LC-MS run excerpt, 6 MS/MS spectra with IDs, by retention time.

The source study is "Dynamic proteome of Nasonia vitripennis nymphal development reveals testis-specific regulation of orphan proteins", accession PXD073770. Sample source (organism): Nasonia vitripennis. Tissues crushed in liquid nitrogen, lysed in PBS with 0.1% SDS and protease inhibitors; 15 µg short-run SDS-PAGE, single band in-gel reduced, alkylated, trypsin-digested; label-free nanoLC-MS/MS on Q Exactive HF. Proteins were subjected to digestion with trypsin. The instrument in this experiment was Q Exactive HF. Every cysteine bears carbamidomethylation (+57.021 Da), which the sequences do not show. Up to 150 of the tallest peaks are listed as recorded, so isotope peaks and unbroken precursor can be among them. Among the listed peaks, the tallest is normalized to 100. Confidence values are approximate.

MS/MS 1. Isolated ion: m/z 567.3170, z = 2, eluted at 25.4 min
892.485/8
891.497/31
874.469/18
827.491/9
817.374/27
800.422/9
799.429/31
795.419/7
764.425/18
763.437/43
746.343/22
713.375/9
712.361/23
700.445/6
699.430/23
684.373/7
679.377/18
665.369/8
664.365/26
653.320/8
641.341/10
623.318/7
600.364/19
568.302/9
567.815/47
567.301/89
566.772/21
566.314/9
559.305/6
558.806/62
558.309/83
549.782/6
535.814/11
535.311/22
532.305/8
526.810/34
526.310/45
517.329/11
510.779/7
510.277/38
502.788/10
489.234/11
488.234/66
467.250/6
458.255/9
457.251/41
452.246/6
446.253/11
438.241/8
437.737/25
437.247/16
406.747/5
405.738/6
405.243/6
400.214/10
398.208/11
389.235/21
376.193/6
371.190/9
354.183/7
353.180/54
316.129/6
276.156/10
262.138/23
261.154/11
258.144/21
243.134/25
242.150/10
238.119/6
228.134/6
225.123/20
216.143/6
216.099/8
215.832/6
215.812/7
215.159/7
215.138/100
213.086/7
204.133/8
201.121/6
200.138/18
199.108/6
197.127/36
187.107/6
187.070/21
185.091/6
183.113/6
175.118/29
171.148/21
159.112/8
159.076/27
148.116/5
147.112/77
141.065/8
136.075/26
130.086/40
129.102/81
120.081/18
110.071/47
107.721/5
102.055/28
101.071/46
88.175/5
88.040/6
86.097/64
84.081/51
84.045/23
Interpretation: ELQVM(+15.99)KLEK
Conf.: secure, 99%
Error: +2.9 ppm
Fragment matches:
84.045: immonium E-H2O
84.081: immonium K-NH3
86.097: immonium L/I
101.071: immonium Q
102.055: a1
129.102: y1-H2O
130.086: y1-NH3
147.112: y1
148.116: y1 13C
215.138: a2
225.123: b2-H2O
243.134: b2
258.144: y2-H2O
276.156: y2
353.180: b3-H2O
354.183: b3-H2O 13C
371.190: b3
389.235: y3
437.247: y7-H2O++
437.737: y7-NH3++
438.241: y7-NH3++ 13C
446.253: y7++
452.246: b4-H2O
502.788: y8++
517.329: y4
535.311: p-CH4SO++
535.814: p-CH4SO++ 13C
558.309: p-H2O++
558.806: p-H2O++ 13C
559.305: p-H2O++ 13C2
664.365: y5
665.369: y5 13C
763.437: y6
874.469: y7-NH3
891.497: y7

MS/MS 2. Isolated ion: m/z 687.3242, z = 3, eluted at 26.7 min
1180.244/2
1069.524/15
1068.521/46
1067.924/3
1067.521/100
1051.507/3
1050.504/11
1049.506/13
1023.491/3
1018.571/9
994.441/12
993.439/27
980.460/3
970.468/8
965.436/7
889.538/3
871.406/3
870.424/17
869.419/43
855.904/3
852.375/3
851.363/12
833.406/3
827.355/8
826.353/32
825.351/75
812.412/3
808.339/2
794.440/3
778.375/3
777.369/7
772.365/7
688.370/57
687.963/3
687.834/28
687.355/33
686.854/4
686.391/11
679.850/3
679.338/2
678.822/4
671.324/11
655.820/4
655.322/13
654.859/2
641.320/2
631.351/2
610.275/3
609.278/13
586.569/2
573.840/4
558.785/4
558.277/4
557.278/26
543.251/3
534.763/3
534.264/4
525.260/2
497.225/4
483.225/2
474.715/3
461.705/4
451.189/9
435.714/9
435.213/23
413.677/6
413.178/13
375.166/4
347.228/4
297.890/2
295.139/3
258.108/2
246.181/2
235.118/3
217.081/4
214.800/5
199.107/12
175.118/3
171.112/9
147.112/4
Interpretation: SEPHPYNPAPTPTNPGNNR
Conf.: secure, 99%
Error: +0.0 ppm
Fragment matches:
171.112: int PT-CO
175.118: y1
199.107: int PT
217.081: b2
235.118: int PH
375.166: int PYN
413.178: b7++
413.677: b7++ 13C
435.213: y8++
435.714: y8++ 13C
451.189: b4
461.705: b8++
497.225: b9++
525.260: y10-H2O++
534.264: y10++
534.763: y10++ 13C
543.251: int PYNPA
557.278: y5
558.277: y5 13C
609.278: int PHPYN
671.324: y6
772.365: y7
825.351: b7
826.353: b7 13C
827.355: b7 13C2
869.419: y8
870.424: y8 13C
970.468: y9
993.439: b9
994.441: b9 13C
1049.506: y10-H2O
1050.504: y10-H2O 13C
1051.507: y10-H2O 13C2
1067.521: y10
1068.521: y10 13C
1069.524: y10 13C2

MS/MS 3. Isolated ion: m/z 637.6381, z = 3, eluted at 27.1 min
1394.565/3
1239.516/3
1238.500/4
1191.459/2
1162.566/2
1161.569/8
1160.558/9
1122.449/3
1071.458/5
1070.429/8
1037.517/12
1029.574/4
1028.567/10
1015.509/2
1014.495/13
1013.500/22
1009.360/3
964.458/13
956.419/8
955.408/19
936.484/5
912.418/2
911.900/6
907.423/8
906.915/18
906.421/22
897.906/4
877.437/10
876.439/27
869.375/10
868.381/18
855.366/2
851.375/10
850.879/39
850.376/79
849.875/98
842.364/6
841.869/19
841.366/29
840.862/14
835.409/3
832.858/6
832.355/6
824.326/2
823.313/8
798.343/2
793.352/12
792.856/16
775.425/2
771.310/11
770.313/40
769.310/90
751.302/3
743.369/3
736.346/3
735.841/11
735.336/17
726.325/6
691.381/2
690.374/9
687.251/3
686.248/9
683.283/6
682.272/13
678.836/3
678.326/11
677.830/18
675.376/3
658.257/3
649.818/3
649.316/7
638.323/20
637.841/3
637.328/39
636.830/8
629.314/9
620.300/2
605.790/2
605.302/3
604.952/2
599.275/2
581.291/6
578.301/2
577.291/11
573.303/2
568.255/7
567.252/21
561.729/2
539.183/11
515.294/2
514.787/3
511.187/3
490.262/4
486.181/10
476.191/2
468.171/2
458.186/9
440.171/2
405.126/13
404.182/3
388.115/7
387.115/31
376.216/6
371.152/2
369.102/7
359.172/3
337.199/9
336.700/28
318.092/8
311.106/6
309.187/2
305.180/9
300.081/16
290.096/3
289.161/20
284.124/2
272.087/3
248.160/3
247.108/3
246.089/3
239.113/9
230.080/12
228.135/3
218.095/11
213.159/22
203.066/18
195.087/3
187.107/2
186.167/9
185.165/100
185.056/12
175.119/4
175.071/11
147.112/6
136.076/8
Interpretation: VINDDGHFHGELSNAGTK
Conf.: secure, 99%
Error: +0.3 ppm; From protein: Thioredoxin-like protein 1 (100114636, A0A7M7LK12); Location: 6-23
Fragment matches:
147.112: y1
185.165: a2
186.167: a2 13C
195.087: int GH
213.159: b2
228.135: int IN
248.160: y2
305.180: y3
309.187: b3-H2O
376.216: y4
458.186: int INDD
490.262: y5
577.291: y6
649.316: y12++
649.818: y12++ 13C
677.830: y13++
678.326: y13++ 13C
690.374: y7
691.381: y7 13C
726.325: y14-H2O++
735.336: y14++
735.841: y14++ 13C
736.346: y14++ 13C2
792.856: y15++
793.352: y15++ 13C
840.862: y16-H2O++
841.366: y16-NH3++
841.869: y16-NH3++ 13C
842.364: y16-NH3++ 13C2
849.875: y16++
850.376: y16++ 13C
850.879: y16++ 13C2
851.375: y16++ 13C3
876.439: y9
877.437: y9 13C
897.906: y17-NH3++
906.421: y17++
906.915: y17++ 13C
907.423: y17++ 13C2
1013.500: y10
1014.495: y10 13C
1160.558: y11
1161.569: y11 13C
1162.566: y11 13C2
Another precursor seems to contribute: DSDSVSDYDGGR (2+, m/z 636.75): y1 175.119, b2 203.066, y3 289.161, b3 318.092, b4 405.126, y5 567.252, y6 682.272, y7 769.310, y8 868.381, y9 955.408, y10 1070.429

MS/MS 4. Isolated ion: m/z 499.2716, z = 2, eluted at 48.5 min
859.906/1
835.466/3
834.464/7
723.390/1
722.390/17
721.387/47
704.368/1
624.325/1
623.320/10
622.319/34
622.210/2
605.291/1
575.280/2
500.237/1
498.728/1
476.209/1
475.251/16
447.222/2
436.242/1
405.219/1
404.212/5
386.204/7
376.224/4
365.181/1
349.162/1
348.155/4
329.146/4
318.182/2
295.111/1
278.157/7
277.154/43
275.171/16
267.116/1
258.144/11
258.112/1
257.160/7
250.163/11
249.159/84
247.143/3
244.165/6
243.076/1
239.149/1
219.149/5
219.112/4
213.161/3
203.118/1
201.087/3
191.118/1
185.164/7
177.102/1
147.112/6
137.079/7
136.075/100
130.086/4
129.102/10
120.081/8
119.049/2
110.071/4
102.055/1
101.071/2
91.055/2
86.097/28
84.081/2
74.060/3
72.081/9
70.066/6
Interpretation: YLVFAEQK
Conf.: secure, 99%
Error: +0.6 ppm; From protein: Receptor expression-enhancing protein (100123339, A0A7M7GBX9); Location: 25-32
Fragment matches:
72.081: immonium V
84.081: immonium K-NH3
86.097: immonium L/I
101.071: immonium Q
102.055: immonium E
120.081: immonium F
129.102: y1-H2O
130.086: y1-NH3
136.075: immonium Y
137.079: immonium Y 13C
147.112: y1
185.164: int LV-CO
191.118: int FA-CO
201.087: int AE
213.161: int LV
219.112: int FA
219.149: int VF-CO
247.143: int VF
249.159: a2
250.163: a2 13C
257.160: y2-H2O
258.144: y2-NH3
275.171: y2
277.154: b2
278.157: b2 13C
318.182: int VFA
329.146: int AEQ
348.155: int FAE
349.162: int FAE 13C
376.224: b3
386.204: y3-H2O
404.212: y3
405.219: y3 13C
447.222: int VFAE
475.251: y4
605.291: y5-NH3
622.319: y5
623.320: y5 13C
624.325: y5 13C2
704.368: y6-NH3
721.387: y6
722.390: y6 13C
723.390: y6 13C2
834.464: y7
835.466: y7 13C

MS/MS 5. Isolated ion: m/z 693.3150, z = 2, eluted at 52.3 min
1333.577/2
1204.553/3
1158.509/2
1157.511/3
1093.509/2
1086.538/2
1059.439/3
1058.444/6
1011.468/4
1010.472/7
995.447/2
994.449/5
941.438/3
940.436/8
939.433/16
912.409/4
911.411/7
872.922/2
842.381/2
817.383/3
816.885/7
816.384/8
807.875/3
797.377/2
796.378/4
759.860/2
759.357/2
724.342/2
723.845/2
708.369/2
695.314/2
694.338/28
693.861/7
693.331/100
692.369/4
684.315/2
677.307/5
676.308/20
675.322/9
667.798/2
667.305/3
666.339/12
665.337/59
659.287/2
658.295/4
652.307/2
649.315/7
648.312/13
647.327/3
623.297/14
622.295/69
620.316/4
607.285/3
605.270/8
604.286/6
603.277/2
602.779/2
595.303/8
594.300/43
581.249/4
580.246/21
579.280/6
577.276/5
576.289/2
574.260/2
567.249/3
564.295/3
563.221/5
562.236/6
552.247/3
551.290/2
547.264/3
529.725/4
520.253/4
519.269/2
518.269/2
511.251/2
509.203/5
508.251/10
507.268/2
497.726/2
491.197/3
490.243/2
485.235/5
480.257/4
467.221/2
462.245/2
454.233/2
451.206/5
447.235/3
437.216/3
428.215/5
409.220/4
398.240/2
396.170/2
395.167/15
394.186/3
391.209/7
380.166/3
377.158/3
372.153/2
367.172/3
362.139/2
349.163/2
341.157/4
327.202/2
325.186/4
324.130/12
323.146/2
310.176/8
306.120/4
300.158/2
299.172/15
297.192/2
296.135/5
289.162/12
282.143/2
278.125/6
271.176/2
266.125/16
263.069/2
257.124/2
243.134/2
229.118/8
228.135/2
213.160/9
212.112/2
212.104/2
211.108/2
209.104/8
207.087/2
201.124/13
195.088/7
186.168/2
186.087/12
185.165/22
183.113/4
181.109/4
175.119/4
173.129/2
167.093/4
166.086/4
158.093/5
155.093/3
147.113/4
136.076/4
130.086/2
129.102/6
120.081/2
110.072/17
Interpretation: EVVM(+15.99)DFMAHYK
Conf.: probable, 85%
Could also be: another sequence or form [outside chance, 15%]
Error: -0.1 ppm; From protein: Uncharacterized protein (A0A7M7TCF4); Location: 85-95
Fragment matches:
110.072: immonium H
120.081: immonium F
129.102: y1-H2O
130.086: y1-NH3
136.076: immonium Y
147.113: y1
201.124: a2
211.108: b2-H2O
229.118: b2
310.176: y2
447.235: y3
497.726: y8-CH4SO++
518.269: y4
529.725: y8++
684.315: p-H2O++
796.378: y6
797.377: y6 13C
911.411: y7
912.409: y7 13C
994.449: y8-CH4SO
995.447: y8-CH4SO 13C
1058.444: y8
1059.439: y8 13C
1093.509: y9-CH4SO
1157.511: y9
1158.509: y9 13C

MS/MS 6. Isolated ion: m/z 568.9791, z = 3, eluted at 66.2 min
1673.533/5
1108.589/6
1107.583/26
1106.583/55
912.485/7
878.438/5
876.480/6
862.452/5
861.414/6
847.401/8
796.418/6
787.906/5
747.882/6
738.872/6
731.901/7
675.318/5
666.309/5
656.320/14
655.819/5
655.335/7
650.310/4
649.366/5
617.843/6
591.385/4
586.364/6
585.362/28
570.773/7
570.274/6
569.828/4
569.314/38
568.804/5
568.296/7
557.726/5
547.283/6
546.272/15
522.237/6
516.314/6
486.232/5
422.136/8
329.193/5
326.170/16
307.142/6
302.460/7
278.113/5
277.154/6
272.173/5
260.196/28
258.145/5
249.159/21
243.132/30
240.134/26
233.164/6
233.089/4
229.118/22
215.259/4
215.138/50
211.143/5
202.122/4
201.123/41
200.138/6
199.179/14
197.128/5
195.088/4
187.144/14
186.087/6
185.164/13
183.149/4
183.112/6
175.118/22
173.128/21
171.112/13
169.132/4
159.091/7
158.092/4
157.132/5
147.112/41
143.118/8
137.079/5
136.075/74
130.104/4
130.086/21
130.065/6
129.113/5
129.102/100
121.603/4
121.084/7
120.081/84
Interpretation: IEVEKPFNYPLDIK
Conf.: secure, 99%
Error: +1.2 ppm; From protein: Trafficking protein particle complex subunit (100123228, A0A7M7LK17); Location: 26-39
Fragment matches:
120.081: immonium F
121.084: immonium F 13C
129.102: y1-H2O
130.086: y1-NH3
136.075: immonium Y
137.079: immonium Y 13C
147.112: y1
183.149: int PL-CO
201.123: int EV-CO
211.143: int PL
215.138: a2
229.118: int EV
240.134: int EK-H2O
243.132: b2
258.145: int EK
260.196: y2
278.113: int NY
326.170: int PLD
585.362: y5
586.364: y5 13C
617.843: y10++
731.901: y12++
787.906: y13-NH3++
796.418: y13++
1106.583: y9
1107.583: y9 13C
1108.589: y9 13C2